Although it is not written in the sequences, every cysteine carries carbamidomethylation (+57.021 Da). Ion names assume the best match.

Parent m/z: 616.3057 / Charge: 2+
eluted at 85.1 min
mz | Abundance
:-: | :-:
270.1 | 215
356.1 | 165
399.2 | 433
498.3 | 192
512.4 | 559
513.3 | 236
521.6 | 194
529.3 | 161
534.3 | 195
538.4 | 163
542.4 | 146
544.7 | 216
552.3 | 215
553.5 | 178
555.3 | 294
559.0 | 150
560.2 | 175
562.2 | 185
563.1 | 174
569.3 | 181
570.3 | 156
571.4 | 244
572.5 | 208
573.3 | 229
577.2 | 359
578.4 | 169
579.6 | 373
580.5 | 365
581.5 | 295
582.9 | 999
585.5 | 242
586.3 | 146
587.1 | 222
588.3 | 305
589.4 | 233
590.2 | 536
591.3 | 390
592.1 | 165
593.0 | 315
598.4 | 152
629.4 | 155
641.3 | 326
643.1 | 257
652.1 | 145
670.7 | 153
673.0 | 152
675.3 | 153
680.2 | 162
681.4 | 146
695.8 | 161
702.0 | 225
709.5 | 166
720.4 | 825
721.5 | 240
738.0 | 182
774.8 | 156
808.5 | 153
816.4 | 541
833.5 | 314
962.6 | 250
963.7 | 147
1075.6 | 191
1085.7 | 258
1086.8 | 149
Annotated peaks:
720.4  y6
512.4  b4
399.2  b3
591.3  y5
641.3  b5
833.5  y7
1085.7  b9
962.6  y8
721.5  y6 M+1
513.3  b4 M+1
573.3  y5-18
1075.6  y9
538.4  y9^2
1086.8  b9 M+1
963.7  y8 M+1
ID: [Carbamyl]-IIEIEDEAEK [fairly high]
Chemical formula: C52H86N12O22
Precursor mass error: -0.9 ppm
Matched intensity: 29%
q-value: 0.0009
Organism: Homo sapiens
Observed mass: 1230.597 Da
Residues the ladder does not order: D6-E9

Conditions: Material from Homo sapiens was analysed. Sample details: strain: 38HK (HPV38 E6/E7-transformed keratinocytes); material: nuclear protein extract; extract: tandem affinity purification (IgG then calmodulin). The protease used was trypsin. For these measurements the instrument was LTQ Orbitrap Elite and fragmentation was done by CID. Fragment masses are of low resolution, good to about 0.5 m/z.